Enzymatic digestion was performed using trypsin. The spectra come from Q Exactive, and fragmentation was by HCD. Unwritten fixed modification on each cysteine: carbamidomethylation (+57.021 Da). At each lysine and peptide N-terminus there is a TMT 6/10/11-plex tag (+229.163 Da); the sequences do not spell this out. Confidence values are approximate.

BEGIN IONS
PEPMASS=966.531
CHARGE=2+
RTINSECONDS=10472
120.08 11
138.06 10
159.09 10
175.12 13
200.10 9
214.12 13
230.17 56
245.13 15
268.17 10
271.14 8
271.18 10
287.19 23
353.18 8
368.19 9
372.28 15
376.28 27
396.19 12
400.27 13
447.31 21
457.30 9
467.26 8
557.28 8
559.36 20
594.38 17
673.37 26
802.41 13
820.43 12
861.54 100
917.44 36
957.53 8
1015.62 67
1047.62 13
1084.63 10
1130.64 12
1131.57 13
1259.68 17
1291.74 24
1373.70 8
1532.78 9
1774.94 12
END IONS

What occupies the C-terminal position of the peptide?
R (arginine).

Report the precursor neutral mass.
1931.047 Da, found by subtracting 1.00728 from the m/z and multiplying the difference by 2.

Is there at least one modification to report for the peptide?
No.

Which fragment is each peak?
175.12: y1; 230.17: whole tag; 287.19: b1; 372.28: a2; 400.27: b2; 457.30: b3; 559.36: y5; 673.37: b5; 802.41: b6; 917.44: b7; 957.53: p-H2O(2+); 1015.62: y9; 1130.64: y10; 1131.57: b9; 1259.68: y11; 1373.70: b11; 1532.78: y14

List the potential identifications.
GLGTDEDTLIEILASR
Reliability: 0.99

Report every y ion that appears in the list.
y1, y5, y9, y10, y11 and y14.

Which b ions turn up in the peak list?
b1, b2, b3, b5, b6, b7, b9 and b11.

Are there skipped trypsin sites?
Zero.